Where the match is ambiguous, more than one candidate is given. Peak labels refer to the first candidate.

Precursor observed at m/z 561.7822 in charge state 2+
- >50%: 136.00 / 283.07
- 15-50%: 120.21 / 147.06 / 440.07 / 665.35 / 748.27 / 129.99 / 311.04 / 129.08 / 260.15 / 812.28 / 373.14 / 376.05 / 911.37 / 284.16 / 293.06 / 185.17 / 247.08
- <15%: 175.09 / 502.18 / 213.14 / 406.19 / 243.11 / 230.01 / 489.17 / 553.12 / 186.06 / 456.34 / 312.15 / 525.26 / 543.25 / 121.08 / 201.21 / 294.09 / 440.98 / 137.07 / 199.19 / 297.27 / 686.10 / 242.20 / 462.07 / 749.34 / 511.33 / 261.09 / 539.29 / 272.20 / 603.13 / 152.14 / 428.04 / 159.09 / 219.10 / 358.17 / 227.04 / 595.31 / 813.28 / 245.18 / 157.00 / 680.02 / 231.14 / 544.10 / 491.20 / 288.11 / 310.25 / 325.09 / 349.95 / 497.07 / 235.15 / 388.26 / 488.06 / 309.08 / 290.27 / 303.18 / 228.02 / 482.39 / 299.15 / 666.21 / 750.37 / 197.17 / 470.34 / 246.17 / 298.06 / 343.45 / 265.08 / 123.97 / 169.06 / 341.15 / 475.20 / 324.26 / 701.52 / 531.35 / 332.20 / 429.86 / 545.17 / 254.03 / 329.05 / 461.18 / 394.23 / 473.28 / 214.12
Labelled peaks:
m/z 136.00: immonium Y
m/z 283.07: a2
m/z 147.06: y1
m/z 440.07: b3-H2O
m/z 665.35: y5
m/z 129.99: y1-NH3
m/z 311.04: b2
m/z 129.08: y1-H2O
m/z 260.15: y2
m/z 812.28: y6
m/z 373.14: y3
m/z 293.06: b2-H2O
m/z 502.18: y4
m/z 243.11: y2-NH3
m/z 440.98: b3-H2O iso1
m/z 242.20: y2-H2O
m/z 603.13: b4-H2O
m/z 813.28: y6 iso1
m/z 666.21: y5 iso1
Proposed peptide: FYM(ox)YELLK (weak, 50%); FYM(ox)YEILK (weak, 50%)
Measured neutral mass: 1121.550 Da

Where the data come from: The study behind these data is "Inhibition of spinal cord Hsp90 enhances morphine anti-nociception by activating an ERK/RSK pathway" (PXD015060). Sample organism: Mus musculus. Recorded for this sample: material: spinal cord lysate; extract: SDS-PAGE gel slice, in-gel trypsin digest. Instrument = Orbitrap Fusion Lumos. Expect fragment mass errors of up to 0.5 m/z.